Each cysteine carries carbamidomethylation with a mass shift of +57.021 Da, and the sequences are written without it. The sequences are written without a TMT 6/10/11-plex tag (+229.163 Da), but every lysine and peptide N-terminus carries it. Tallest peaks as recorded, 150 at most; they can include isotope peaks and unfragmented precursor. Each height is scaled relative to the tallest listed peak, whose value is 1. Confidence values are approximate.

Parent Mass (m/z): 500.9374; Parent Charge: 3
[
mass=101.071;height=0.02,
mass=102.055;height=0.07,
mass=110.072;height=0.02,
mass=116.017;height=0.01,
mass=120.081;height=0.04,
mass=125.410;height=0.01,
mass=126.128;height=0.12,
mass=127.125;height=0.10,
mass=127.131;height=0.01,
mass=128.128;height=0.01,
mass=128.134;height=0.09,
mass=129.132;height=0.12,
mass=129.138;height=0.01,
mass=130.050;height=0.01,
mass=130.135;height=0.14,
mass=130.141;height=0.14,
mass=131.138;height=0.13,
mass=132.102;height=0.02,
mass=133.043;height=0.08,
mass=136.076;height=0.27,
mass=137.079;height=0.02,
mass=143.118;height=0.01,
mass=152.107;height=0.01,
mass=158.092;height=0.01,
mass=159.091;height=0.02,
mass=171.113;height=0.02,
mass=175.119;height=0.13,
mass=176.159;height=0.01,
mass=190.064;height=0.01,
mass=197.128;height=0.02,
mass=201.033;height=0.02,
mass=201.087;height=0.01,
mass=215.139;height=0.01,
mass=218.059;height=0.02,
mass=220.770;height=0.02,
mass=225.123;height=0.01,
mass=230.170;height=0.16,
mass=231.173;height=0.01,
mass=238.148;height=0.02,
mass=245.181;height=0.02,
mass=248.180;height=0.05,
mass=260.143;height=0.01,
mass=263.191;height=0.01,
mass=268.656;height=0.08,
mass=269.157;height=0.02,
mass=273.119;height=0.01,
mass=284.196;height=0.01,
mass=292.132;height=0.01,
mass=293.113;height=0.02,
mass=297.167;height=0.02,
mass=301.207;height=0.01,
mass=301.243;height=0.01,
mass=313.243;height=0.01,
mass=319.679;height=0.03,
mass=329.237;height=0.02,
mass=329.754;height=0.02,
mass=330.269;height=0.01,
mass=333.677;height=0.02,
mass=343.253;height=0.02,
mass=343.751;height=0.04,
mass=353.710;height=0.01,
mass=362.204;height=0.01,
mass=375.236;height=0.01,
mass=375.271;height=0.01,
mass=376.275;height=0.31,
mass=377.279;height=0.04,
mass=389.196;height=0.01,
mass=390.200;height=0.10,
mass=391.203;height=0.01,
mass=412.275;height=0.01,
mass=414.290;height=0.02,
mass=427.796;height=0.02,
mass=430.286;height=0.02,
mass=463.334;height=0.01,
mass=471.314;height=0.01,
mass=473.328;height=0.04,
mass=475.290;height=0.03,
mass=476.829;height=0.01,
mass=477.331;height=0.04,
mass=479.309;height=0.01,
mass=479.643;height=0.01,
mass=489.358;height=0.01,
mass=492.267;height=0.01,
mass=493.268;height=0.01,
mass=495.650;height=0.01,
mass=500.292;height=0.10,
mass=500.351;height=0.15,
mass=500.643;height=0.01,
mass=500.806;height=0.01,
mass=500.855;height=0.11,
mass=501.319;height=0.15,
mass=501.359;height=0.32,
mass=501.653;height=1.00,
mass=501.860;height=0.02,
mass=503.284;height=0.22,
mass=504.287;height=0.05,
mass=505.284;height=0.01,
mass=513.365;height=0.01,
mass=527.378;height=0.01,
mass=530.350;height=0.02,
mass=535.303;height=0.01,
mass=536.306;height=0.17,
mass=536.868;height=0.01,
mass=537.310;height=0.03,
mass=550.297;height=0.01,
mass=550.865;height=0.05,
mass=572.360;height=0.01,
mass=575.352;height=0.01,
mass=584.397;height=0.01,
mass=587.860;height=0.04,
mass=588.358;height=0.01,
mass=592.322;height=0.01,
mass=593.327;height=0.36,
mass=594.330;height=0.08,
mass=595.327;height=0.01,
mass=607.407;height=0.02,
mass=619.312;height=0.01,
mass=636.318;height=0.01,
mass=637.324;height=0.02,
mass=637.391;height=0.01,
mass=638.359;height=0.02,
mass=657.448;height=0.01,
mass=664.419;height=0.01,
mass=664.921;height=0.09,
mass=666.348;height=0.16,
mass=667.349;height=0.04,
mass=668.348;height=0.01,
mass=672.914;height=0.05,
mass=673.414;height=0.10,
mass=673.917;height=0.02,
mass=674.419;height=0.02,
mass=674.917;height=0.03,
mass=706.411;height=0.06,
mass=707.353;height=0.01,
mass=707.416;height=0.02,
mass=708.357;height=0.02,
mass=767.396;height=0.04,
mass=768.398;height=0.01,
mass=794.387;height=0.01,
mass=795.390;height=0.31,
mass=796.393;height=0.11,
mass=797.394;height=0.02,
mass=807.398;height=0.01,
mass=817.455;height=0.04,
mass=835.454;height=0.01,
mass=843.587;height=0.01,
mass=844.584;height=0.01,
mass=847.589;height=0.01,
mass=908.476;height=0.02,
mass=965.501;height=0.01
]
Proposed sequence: CLYELGCK
Conf.: confident
PTMs: only the fixed ones
Chemical formula: C60[13C]8H111N13[15N]2O18S2
Monoisotopic mass: 1499.7882 Da
Error: +1.4 ppm
Matched intensity: 53%
Backbone bonds with an ion: 7 of 7
Protein's organism: Oceanidesulfovibrio marinus
Neutral mass: 1499.790 Da
Specificity: one end was not made by the enzyme
Order not shown by the fragments: none
What each peak is:
mz,ion
593.33,y3
376.28,y1
795.39,b4
136.08,imm. Y
503.28,b2
536.31,y2
230.17,cleaved tag
666.35,b3
130.14,tag reporter
130.14,tag reporter
131.14,tag reporter
126.13,tag reporter
129.13,tag reporter
796.39,b4 isotope
390.20,b1
127.13,tag reporter
128.13,tag reporter
594.33,y3 isotope
268.66,y2++
133.04,imm. C(cam)
102.06,imm. E
706.41,y4
504.29,b2 isotope
667.35,b3 isotope
767.40,a4
377.28,y1 isotope
537.31,y2 isotope
475.29,a2
297.17,y3++
797.39,b4 2nd isotope
293.11,internal YE
171.11,internal LG
218.06,internal GC
638.36,a3
707.42,y4 isotope
137.08,imm. Y isotope
908.48,b5
269.16,y2++ isotope
260.14,y2-NH3++
768.40,a4 isotope
835.45,y5
143.12,internal LG-CO
965.50,b6
128.13,tag reporter
362.20,a1
391.20,b1 isotope
129.14,tag reporter
190.06,internal GC-CO
353.71,y4++
231.17,cleaved tag isotope
668.35,b3 2nd isotope
127.13,tag reporter

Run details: The sample was sourced from Oceanidesulfovibrio marinus. Conditions of this sample: run type: fraction series; strain: CS1; material: cells. Proteolytic enzyme: trypsin. Mass spectrometer Q Exactive Plus, fragmentation HCD.